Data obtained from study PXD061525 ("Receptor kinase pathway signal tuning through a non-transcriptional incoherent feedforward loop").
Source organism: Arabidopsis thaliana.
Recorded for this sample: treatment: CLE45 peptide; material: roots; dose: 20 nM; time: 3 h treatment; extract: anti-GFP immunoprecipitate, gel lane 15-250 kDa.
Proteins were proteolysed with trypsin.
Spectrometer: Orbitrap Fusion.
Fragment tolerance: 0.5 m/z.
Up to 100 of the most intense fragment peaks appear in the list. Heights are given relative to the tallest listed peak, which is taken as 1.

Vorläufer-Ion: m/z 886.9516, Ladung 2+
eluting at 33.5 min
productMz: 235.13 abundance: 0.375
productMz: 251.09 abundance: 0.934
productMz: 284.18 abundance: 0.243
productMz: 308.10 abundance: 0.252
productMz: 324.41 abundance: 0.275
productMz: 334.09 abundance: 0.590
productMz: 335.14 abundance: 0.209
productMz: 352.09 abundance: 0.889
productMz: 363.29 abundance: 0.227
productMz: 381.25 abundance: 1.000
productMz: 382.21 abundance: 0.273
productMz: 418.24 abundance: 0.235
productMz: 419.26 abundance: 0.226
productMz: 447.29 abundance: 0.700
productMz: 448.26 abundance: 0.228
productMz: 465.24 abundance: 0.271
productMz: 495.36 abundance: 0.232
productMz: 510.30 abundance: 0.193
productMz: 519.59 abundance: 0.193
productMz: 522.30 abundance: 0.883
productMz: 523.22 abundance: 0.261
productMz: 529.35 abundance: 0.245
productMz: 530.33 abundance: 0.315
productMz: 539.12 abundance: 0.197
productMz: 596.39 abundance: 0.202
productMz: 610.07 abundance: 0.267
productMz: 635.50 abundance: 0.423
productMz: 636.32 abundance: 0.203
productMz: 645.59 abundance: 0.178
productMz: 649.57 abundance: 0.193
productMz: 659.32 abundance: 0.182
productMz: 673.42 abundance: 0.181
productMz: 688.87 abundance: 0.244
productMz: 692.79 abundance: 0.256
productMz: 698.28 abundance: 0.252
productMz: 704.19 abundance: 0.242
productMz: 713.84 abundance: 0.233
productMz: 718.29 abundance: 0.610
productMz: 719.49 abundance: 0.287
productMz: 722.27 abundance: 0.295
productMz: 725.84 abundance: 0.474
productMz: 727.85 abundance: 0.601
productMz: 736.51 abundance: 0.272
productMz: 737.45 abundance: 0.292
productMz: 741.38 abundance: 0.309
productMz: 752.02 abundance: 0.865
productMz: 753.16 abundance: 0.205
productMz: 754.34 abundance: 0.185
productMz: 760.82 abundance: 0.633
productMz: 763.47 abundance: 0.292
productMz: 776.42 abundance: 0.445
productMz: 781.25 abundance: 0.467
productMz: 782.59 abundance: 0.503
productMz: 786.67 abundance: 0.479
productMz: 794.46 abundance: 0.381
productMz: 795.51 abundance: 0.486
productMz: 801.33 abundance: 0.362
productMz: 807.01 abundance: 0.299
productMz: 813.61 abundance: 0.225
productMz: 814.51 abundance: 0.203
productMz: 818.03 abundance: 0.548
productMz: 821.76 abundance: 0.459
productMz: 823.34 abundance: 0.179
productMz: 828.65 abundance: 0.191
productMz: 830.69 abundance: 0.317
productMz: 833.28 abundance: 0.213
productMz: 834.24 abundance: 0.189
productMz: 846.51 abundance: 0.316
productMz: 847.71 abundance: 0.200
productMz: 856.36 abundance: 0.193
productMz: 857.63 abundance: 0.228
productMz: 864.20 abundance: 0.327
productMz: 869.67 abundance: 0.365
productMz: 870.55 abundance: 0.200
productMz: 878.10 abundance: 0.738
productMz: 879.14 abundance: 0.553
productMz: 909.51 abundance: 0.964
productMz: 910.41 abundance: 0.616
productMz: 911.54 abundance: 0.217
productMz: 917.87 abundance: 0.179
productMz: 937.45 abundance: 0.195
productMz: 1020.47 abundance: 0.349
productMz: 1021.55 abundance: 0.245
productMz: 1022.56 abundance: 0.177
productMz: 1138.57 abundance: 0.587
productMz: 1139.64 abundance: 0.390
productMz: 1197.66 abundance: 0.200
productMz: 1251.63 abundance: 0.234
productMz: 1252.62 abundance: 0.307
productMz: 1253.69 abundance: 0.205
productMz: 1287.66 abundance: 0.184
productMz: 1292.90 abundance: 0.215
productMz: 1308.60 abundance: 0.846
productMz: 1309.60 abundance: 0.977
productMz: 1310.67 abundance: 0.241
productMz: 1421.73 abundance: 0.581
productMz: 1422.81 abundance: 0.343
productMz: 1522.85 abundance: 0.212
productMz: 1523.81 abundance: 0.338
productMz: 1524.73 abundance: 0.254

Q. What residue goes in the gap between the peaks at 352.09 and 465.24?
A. Here the gap is 113.15, a match for leucine or isoleucine (L/I) with its residue mass of 113.08.

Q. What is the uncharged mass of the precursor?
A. 1771.889 Da, from (m/z − 1.00728) × 2.

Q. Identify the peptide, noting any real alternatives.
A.
1. [+42.0106]-AHTLGLTQPNSTEPHK | 0.99

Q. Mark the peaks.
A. 251.09 -> b2+ | 284.18 -> y2+ | 334.09 -> b3-H2O+ | 352.09 -> b3+ | 363.29 -> y3-H2O+ | 381.25 -> y3+ | 382.21 -> y3+ isotope | 447.29 -> b4-H2O+ | 448.26 -> b4-H2O+ isotope | 465.24 -> b4+ | 510.30 -> y4+ | 522.30 -> b5+ | 523.22 -> b5+ isotope | 635.50 -> b6+ | 636.32 -> b6+ isotope | 698.28 -> y6+ | 830.69 -> y15++ | 878.10 -> precursor-H2O++ | 909.51 -> y8+ | 910.41 -> y8+ isotope | 1138.57 -> y10+ | 1139.64 -> y10+ isotope | 1251.63 -> y11+ | 1308.60 -> y12+ | 1421.73 -> y13+ | 1422.81 -> y13+ isotope | 1522.85 -> y14+

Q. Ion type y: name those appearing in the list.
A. y2, y3, y4, y6, y8, y10, y11, y12, y13, y14 and y15.